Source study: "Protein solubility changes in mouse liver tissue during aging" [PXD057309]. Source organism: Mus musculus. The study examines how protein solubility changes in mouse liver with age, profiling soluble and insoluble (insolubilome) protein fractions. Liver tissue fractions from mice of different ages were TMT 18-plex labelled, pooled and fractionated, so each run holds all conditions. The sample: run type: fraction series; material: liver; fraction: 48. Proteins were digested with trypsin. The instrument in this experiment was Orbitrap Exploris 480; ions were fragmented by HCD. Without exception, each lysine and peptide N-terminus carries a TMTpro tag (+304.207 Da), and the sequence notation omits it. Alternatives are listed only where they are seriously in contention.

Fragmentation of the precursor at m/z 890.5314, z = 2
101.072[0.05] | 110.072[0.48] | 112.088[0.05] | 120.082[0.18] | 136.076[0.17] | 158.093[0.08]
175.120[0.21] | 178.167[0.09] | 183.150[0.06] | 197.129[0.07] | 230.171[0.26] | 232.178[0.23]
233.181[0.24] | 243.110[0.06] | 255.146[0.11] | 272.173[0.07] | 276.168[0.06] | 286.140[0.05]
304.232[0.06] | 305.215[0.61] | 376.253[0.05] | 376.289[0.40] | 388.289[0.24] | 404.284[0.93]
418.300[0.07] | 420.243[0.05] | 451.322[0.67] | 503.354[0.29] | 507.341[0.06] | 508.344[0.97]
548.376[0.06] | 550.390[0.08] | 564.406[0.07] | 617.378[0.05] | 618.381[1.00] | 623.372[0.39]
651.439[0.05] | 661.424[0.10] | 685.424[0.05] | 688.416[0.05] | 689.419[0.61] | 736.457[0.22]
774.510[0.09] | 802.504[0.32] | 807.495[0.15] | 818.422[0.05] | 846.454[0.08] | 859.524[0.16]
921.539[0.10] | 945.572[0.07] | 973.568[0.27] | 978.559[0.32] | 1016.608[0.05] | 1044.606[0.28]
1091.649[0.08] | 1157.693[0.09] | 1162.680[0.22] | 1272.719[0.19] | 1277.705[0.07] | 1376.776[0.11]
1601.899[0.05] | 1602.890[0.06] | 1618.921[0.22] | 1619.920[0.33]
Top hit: VVDALGNAIDGK [99%]
Mods: only the fixed ones | Share of listed intensity explained: 68% | Backbone bonds with an ion: 11 of 11 | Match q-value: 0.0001 | From protein: ATP synthase F(1) complex subunit alpha, mitochondrial (Atp5f1a, Q03265) | Residues whose order the peaks leave open: none
Explained peaks:
101.072[0.05] ? | 110.072[0.48] ? | 112.088[0.05] ? | 120.082[0.18] ? | 136.076[0.17] ? | 158.093[0.08] ?
175.120[0.21] ? | 178.167[0.09] ? | 183.150[0.06] ? | 197.129[0.07] ? | 230.171[0.26] ? | 232.178[0.23] ?
233.181[0.24] ? | 243.110[0.06] internal-GNA | 255.146[0.11] ? | 272.173[0.07] ? | 276.168[0.06] ? | 286.140[0.05] internal-VDA
304.232[0.06] ? | 305.215[0.61] tag ion | 376.253[0.05] ? | 376.289[0.40] a1 | 388.289[0.24] ? | 404.284[0.93] b1
418.300[0.07] ? | 420.243[0.05] ? | 451.322[0.67] y1 | 503.354[0.29] b2 | 507.341[0.06] ? | 508.344[0.97] y2
548.376[0.06] ? | 550.390[0.08] ? | 564.406[0.07] ? | 617.378[0.05] ? | 618.381[1.00] b3 | 623.372[0.39] y3
651.439[0.05] ? | 661.424[0.10] a4 | 685.424[0.05] ? | 688.416[0.05] ? | 689.419[0.61] b4 | 736.457[0.22] y4
774.510[0.09] a5 | 802.504[0.32] b5 | 807.495[0.15] y5 | 818.422[0.05] ? | 846.454[0.08] ? | 859.524[0.16] b6
921.539[0.10] y6 | 945.572[0.07] a7 | 973.568[0.27] b7 | 978.559[0.32] y7 | 1016.608[0.05] a8 | 1044.606[0.28] b8
1091.649[0.08] y8 | 1157.693[0.09] b9 | 1162.680[0.22] y9 | 1272.719[0.19] b10 | 1277.705[0.07] y10 | 1376.776[0.11] y11
1601.899[0.05] ? | 1602.890[0.06] ? | 1618.921[0.22] ? | 1619.920[0.33] ?